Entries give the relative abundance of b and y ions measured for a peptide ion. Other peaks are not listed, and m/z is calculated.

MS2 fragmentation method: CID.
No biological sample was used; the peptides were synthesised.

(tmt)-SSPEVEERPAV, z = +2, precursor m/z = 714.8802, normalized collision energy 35
• 286.176, 10 [y3]
• 317.202, 9 [b1]
• 404.234, 14 [b2]
• 442.277, 15 [y4]
• 501.287, 1 [b3]
• 513.267, 3 [y9++]
• 556.783, 6 [y10++]
• 571.320, 60 [y5]
• 572.296, 100 [b8++]
• 620.822, 3 [b9++]
• 630.330, 31 [b4]
• 656.341, 16 [b10++]
• 700.362, 16 [y6]
• 729.398, 15 [b5]
• 799.431, 19 [y7]
• 858.441, 65 [b6]
• 928.473, 3 [y8]
• 987.483, 21 [b7]
• 1025.526, 24 [y9]
• 1112.558, 13 [y10]
• 1143.584, 2 [b8]

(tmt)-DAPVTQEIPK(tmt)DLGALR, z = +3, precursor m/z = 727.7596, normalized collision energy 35
• 288.203, 1 [y2]
• 345.197, 12 [b1]
• 359.240, 2 [y3]
• 416.262, 14 [y4]
• 513.287, 2 [b3]
• 529.346, 67 [y5]
• 549.845, 26 [y8++]
• 606.387, 28 [y9++]
• 612.355, 17 [b4]
• 644.373, 2 [y6]
• 670.909, 1 [y10++]
• 713.403, 16 [b5]
• 769.453, 2 [b10++]
• 785.462, 6 [y12++]
• 826.967, 100 [b11++]
• 841.462, 5 [b6]
• 883.509, 21 [b12++]
• 912.019, 4 [b13++]
• 919.041, 20 [y15++]
• 947.538, 11 [b14++]
• 970.504, 20 [b7]
• 1001.630, 1 [y7]
• 1004.080, 19 [b15++]
• 1083.588, 10 [b8]
• 1098.683, 16 [y8]
• 1211.767, 2 [y9]

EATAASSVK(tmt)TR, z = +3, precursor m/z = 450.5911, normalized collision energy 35
• 175.119, 32 [y1]
• 201.087, 10 [b2]
• 276.167, 15 [y2]
• 302.135, 5 [b3]
• 317.216, 15 [y3++]
• 366.750, 10 [y4++]
• 373.172, 2 [b4]
• 410.266, 41 [y5++]
• 444.209, 100 [b5]
• 453.782, 20 [y6++]
• 489.301, 98 [y7++]
• 524.819, 20 [y8++]
• 531.241, 15 [b6]
• 537.803, 5 [b9++]
• 575.343, 24 [y9++]
• 588.327, 24 [b10++]
• 717.341, 7 [b8]

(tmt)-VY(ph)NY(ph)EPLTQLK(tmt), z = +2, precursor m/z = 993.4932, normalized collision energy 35
• 329.239, 13 [b1]
• 376.276, 44 [y1]
• 489.360, 31 [y2]
• 529.326, 3 [y7++]
• 572.268, 19 [b2]
• 617.418, 19 [y3]
• 686.311, 15 [b3]
• 718.466, 56 [y4]
• 829.378, 1 [y10++]
• 831.550, 6 [y5]
• 928.603, 100 [y6]
• 929.341, 70 [b4]
• 1057.646, 13 [y7]
• 1058.383, 78 [b5]
• 1155.436, 2 [b6]
• 1268.520, 38 [b7]
• 1300.675, 11 [y8]
• 1369.568, 1 [b8]
• 1414.718, 18 [y9]
• 1497.627, 10 [b9]
• 1610.711, 21 [b10]
• 1657.748, 18 [y10]

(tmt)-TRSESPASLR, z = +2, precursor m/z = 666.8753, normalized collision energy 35
• 272.166, 2 [y5++]
• 288.203, 6 [y2]
• 315.682, 2 [y6++]
• 331.218, 6 [b1]
• 375.235, 4 [y3]
• 395.716, 6 [b5++]
• 444.243, 4 [b6++]
• 446.272, 8 [y4]
• 479.761, 11 [b7++]
• 487.319, 19 [b2]
• 501.770, 5 [y9++]
• 523.277, 38 [b8++]
• 543.325, 19 [y5]
• 574.351, 14 [b3]
• 579.819, 49 [b9++]
• 630.357, 100 [y6]
• 703.394, 51 [b4]
• 759.400, 15 [y7]
• 790.426, 9 [b5]
• 846.432, 38 [y8]
• 887.478, 4 [b6]
• 958.516, 10 [b7]
• 1002.533, 3 [y9]
• 1045.548, 11 [b8]
• 1158.632, 44 [b9]

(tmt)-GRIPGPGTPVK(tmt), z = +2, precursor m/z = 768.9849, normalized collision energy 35
• 287.192, 2 [b1]
• 376.276, 38 [y1]
• 442.774, 2 [y7++]
• 443.293, 44 [b2]
• 475.344, 2 [y2]
• 483.290, 2 [b8++]
• 531.817, 2 [b9++]
• 547.842, 2 [y9++]
• 556.377, 22 [b3]
• 572.397, 61 [y3]
• 581.351, 8 [b10++]
• 625.893, 5 [y10++]
• 673.445, 8 [y4]
• 710.451, 11 [b5]
• 730.466, 5 [y5]
• 807.504, 2 [b6]
• 827.519, 23 [y6]
• 864.525, 6 [b7]
• 884.540, 11 [y7]
• 965.573, 20 [b8]
• 981.593, 100 [y8]
• 1094.677, 16 [y9]
• 1161.694, 27 [b10]
• 1250.778, 1 [y10]